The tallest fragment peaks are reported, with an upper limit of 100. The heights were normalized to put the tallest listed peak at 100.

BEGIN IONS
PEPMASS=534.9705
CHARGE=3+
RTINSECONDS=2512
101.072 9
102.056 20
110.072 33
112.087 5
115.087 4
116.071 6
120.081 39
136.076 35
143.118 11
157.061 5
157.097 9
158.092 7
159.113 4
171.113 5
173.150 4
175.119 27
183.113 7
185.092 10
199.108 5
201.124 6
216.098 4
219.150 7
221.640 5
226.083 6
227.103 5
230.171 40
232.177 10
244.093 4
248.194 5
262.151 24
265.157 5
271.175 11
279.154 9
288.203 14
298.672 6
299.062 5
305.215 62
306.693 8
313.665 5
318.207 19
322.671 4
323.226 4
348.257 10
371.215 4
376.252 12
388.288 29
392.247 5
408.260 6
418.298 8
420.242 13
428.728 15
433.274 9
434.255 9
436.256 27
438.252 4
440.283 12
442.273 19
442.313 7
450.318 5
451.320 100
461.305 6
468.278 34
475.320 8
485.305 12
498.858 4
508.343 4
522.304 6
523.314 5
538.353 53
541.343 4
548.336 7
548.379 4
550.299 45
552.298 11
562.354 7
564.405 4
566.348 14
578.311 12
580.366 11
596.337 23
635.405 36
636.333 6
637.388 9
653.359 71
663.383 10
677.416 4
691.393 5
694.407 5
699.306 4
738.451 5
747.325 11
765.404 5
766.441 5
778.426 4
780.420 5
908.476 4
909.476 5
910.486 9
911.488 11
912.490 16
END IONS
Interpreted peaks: 451.320 = y1 +K[+304.2071] | 538.353 = y2 +S | 635.405 = y3 +P | 318.207 = y3^2+ | 468.278 = b1 +[+304.2071]-Y | 596.337 = b2 +Q | 653.359 = b3 +G | 766.441 = b4 +I | 636.333 = b3-NH3 | 440.283 = a1 | 738.451 = a4 | 101.072 = immonium Q | 136.076 = immonium Y | 305.215 = whole tag
Possible identities:
1. [+304.2071]-YQGISDPSK[+304.2071] 99%
Modifications: a TMTpro tag on the N-terminus and a TMTpro tag on K9 | Formula: C59[13C]14H117N13[15N]4O22 | Bond coverage: 7 of 8 | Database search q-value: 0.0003 | Residues whose order the peaks leave open: S5-D6

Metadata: Sample organism: Arabidopsis thaliana. Recorded for this sample: material: seedlings; medium: MS solid medium. Digestion was done with trypsin. Setup: Q Exactive HF, HCD.